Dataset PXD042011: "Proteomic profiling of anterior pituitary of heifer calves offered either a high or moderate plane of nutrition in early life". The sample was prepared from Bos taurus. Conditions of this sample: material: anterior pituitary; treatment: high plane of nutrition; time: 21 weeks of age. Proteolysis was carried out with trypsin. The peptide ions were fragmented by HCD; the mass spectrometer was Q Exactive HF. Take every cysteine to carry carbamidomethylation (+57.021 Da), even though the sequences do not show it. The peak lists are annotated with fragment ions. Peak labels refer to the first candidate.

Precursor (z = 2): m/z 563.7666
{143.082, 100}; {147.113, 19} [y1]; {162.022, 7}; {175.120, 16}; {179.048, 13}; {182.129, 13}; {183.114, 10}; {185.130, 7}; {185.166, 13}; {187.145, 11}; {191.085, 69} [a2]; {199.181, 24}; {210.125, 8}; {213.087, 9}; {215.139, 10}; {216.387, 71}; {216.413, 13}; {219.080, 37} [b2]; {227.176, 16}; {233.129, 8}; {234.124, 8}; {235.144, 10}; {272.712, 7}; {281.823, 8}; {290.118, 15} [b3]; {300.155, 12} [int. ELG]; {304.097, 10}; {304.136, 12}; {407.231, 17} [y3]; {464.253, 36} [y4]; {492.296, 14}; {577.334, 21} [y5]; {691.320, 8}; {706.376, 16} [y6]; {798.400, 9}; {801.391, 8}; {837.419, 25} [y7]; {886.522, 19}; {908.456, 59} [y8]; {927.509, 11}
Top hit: SMAMELGPYK (99%)
Intensity explained: 41%
Cleavages seen: 7 of 9
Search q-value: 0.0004
Order not shown by the fragments: S1-M2, P8-Y9